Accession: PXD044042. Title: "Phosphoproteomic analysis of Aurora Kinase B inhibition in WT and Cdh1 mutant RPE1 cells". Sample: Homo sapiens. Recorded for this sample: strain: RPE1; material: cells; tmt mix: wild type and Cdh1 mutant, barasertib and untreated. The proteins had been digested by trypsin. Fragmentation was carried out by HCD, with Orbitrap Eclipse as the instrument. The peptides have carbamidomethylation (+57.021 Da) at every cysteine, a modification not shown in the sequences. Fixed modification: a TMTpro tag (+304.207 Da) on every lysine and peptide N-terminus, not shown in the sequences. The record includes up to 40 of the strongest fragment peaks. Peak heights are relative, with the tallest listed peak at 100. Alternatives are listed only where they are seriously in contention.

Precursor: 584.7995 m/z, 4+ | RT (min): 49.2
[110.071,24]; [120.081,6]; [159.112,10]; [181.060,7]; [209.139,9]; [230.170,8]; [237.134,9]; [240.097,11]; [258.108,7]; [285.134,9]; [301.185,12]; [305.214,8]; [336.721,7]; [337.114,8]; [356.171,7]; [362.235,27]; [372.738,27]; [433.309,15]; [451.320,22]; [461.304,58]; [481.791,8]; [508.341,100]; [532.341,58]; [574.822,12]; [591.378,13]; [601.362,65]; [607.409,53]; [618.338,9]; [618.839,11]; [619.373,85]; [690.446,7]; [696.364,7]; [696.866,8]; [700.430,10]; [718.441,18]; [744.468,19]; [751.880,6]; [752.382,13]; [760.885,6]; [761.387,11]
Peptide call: GVASVES[Phospho]SSGEAFHVGK 50%; or GVASVESS[Phospho]SGEAFHVGK 40%; or GVASVESSS[Phospho]GEAFHVGK 5%
The peaks do not settle the modification site.
Neutral mass: 2335.169 Da
Assignments under the best match:
[110.071,24] imm. H; [120.081,6] imm. F; [159.112,10] ?; [181.060,7] ?; [209.139,9] internal HV-CO; [230.170,8] ?; [237.134,9] internal HV; [240.097,11] internal GEA-H2O; [258.108,7] internal GEA; [285.134,9] internal FH; [301.185,12] ?; [305.214,8] cleaved tag; [336.721,7] ?; [337.114,8] ?; [356.171,7] internal AFH; [362.235,27] b1; [372.738,27] y4^2+; [433.309,15] a2; [451.320,22] y1; [461.304,58] b2; [481.791,8] y6^2+; [508.341,100] y2; [532.341,58] b3; [574.822,12] y8^2+; [591.378,13] a4; [601.362,65] b4-H2O; [607.409,53] y3; [618.338,9] y9^2+; [618.839,11] y9^2+ M+1; [619.373,85] b4; [690.446,7] a5; [696.364,7] y11-H3PO4^2+; [696.866,8] y11-H3PO4^2+ M+1; [700.430,10] b5-H2O; [718.441,18] b5; [744.468,19] y4; [751.880,6] ?; [752.382,13] ?; [760.885,6] y12-H3PO4^2+; [761.387,11] ?